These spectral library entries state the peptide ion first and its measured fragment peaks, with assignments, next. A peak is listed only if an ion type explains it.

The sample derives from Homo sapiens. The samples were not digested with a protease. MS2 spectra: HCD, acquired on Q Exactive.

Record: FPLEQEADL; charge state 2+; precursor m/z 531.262
120.081 946 imm. F
132.102 999 y1
217.134 175 a2
229.118 88 y2-18
245.129 165 b2
247.129 289 y2
340.186 115 internal PLE
358.213 79 b3
444.172 34 internal QEAD
468.245 82 internal PLEQ
487.256 142 b4
587.321 33 a5
597.289 59 internal PLEQE
615.313 186 b5
668.326 46 internal PLEQEA
716.364 61 a6
726.344 37 b6-18
727.334 35 b6-17
744.356 260 b6
787.397 35 a7
815.392 74 b7
930.414 277 b8
Match probability: 99%

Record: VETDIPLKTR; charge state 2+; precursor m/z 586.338
175.119 54 y1
201.123 382 a2
229.118 494 b2
276.167 38 y2
307.703 72 y5^2
328.114 93 internal ETD-18
330.166 82 b3
346.125 66 internal ETD
364.245 95 y6^2
404.261 35 y3
427.182 46 b4-18
445.192 201 b4
459.208 38 internal ETDI
472.282 182 y8^2
527.796 60 y9-18^2
528.291 54 y9-17^2
536.803 98 y9^2
577.332 76 precursor-18^2
614.398 999 y5
727.481 218 y6
842.509 172 y7
943.556 556 y8
1072.596 105 y9
Match probability: 99%